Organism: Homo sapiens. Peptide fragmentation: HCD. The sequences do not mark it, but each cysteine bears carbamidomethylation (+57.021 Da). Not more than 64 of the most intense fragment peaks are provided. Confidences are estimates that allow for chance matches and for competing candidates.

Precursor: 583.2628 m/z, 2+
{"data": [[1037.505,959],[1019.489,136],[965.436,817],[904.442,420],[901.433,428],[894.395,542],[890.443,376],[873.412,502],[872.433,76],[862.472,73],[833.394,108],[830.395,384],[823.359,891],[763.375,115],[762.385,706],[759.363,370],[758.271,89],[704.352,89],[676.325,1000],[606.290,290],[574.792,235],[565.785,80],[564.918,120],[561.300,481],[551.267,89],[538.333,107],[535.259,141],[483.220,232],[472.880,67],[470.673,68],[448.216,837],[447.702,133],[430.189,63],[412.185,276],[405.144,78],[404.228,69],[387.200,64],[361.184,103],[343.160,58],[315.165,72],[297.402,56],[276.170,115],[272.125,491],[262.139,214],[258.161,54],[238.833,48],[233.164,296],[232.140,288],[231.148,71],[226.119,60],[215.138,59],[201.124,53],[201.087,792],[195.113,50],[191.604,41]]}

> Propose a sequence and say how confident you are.
AEAAM(+15.99)DISEGR [0.99]

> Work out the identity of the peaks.
201.087 is b2 | 201.124 is internal IS | 232.140 is y2 | 272.125 is b3 | 315.165 is a4 | 343.160 is b4 | 361.184 is y3 | 405.144 is internal AAM(+15.99)D | 412.185 is y7^2 | 447.702 is y8^2 | 448.216 is y4 | 483.220 is y9^2 | 561.300 is y5 | 676.325 is y6 | 759.363 is y7-64 | 823.359 is y7 | 830.395 is y8-64 | 894.395 is y8 | 901.433 is y9-64 | 965.436 is y9

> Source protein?
Ubiquitin carboxyl-terminal hydrolase 5 (USP5, P45974), residues 768 to 778.

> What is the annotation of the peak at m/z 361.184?
The ion y3 gives the peak at m/z 361.184; it corresponds to the last 3 residues (EGR), charge 1+.

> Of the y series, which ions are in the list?
y2, y3, y4, y5, y6, y7, y8 and y9.